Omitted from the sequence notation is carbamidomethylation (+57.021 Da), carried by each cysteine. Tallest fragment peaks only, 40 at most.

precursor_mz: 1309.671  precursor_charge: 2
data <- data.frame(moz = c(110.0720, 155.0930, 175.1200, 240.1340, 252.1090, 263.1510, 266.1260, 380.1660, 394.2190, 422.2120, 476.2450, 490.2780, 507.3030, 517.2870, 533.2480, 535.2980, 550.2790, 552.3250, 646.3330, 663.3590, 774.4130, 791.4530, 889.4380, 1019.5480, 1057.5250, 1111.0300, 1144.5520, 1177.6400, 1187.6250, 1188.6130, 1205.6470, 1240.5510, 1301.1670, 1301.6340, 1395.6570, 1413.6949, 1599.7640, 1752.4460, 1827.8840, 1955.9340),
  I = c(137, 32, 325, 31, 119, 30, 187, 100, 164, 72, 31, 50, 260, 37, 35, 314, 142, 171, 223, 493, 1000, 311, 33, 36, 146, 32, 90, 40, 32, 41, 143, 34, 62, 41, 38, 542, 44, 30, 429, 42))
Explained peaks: 110.07 H immonium; 175.12 y1; 252.11 int NH; 266.13 int HQ; 380.17 int NHQ; 394.22 int HQK; 422.21 int GINH; 476.25 y4; 507.30 a5; 517.29 b5-H2O; 535.30 b5; 646.33 b6-NH3; 663.36 b6; 774.41 y8; 791.45 b7; 889.44 y9; 1019.55 b9; 1057.53 y11; 1144.55 y12; 1187.63 b11-H2O; 1188.61 b11-NH3; 1205.65 b11; 1301.17 precursor-NH3++; 1413.69 y15; 1827.88 y19
Candidates: {"IGINHQKPMSVPTASPADGGLASVDR": "very likely"}
PTMs: none; Elemental formula: C111H184N34O37S; Theoretical neutral mass: 2617.3282 Da; Backbone bonds with an ion: 11 of 25; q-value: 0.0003; Protein: Tubulin alpha-A chain (tba-1, P38668); Location: 354-379; Residues whose order the peaks leave open: I1-H5, P8-M9, S10-V11, P12-A14, P16-A17, G19-A22, S23-D25

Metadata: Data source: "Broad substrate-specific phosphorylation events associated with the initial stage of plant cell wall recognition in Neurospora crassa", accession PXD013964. This sample is of Neurospora crassa origin. Mycelia lysed, reduced, alkylated, trypsin digested, C18 desalted; 200 µg peptides enriched for phosphopeptides by Fe3+-NTA IMAC; label-free LC-MS/MS on Q Exactive (HF) for global and phospho-proteome. Experimental condition: strain: FGSC 2489; genotype: wild type; medium: Vogel's salts, pre-grown on 2% sucrose; treatment: D-galacturonic acid + L-rhamnose; dose: 1 mM each; time: 2 minute. Cleavage enzyme: trypsin.